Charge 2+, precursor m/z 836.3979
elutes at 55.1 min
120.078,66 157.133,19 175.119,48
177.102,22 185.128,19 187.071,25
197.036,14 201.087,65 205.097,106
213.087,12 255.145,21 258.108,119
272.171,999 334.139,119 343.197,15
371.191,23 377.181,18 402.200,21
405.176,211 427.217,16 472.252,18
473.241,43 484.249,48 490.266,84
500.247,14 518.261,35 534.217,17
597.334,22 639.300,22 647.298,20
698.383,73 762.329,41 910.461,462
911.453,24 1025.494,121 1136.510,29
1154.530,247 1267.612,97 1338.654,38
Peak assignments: 120.078 imm. F, 157.133 int(AI-CO), 175.119 y1+, 177.102 a2+, 185.128 int(AI), 187.071 int(GE), 201.087 int(EA), 205.097 b2+, 213.087 int(DP), 255.145 y2-NH3+, 258.108 int(GEA), 272.171 y2+, 334.139 b3+, 371.191 int(GEAI), 377.181 a4+, 405.176 b4+, 427.217 int(PDTL), 484.249 y4+, 490.266 a5+, 500.247 b5-H2O+, 518.261 b5+, 597.334 y5+, 639.300 int(PDTLPD), 647.298 b6+, 698.383 y6+, 762.329 b7+, 910.461 y8+, 1025.494 y9+, 1136.510 y10-H2O+, 1154.530 y10+, 1267.612 y11+, 1338.654 y12+
Possible identities:
1. FGEAIEDPDTLPDPR | 0.99
PTMs: none
Chemical formula: C73H110N18O27
Calculated mass: 1670.7788 Da
Mass error: +1.5 ppm
Taxon: Sordaria macrospora
Order taken from the database: F1-G2, P8-D9, P12-D13

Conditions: This one is from Sordaria macrospora. Recorded for this sample: strain: R19027 (wild type); genotype: wild type; genome: PRJNA391581; material: mycelium; time: 7 days; medium: BMM liquid medium; method: trypsin digestion, pH 8. Enzymatic digestion was performed using trypsin.